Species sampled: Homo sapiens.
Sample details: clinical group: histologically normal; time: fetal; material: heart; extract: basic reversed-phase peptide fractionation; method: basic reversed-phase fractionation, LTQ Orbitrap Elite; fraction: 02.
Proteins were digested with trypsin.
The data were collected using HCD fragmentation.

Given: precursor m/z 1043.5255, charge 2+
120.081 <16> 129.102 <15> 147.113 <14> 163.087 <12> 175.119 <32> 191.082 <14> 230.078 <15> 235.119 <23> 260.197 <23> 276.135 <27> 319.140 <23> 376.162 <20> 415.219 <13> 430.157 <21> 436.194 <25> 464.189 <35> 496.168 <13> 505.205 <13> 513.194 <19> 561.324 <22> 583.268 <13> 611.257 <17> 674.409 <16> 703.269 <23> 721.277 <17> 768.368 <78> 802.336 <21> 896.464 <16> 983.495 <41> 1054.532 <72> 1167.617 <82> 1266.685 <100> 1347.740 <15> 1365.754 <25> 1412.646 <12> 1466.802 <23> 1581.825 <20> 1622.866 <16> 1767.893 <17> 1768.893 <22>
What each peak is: 120.081 [imm(F)] | 163.087 [a1] | 175.119 [y1] | 191.082 [b1] | 319.140 [b2] | 376.162 [b3] | 415.219 [DTVV internal] | 430.157 [QGED internal] | 505.205 [b4] | 703.269 [b6-H2O] | 721.277 [b6] | 768.368 [y6] | 802.336 [b7-H2O] | 896.464 [y7] | 983.495 [y8] | 1054.532 [y9] | 1167.617 [y10] | 1266.685 [y11] | 1347.740 [y12-H2O] | 1365.754 [y12] | 1466.802 [y13] | 1581.825 [y14] | 1767.893 [y16] | 1768.893 [y16 isotope]
Rank 1: [+43.0058]-FQGEDTVVIASKPYAFDR, fairly confident, 90%
Mods: carbamylation on the N-terminus
Formula: C94H140N24O30
Theoretical neutral mass: 2085.0167 Da
Precursor mass error: +9.5 ppm
Share of listed intensity explained: 71%
Backbone bonds with an ion: 13 of 17
Protein: Kinesin-1 heavy chain (KIF5B, P33176)
Location: 33-50
Order not fixed by the main ion series: P13-D17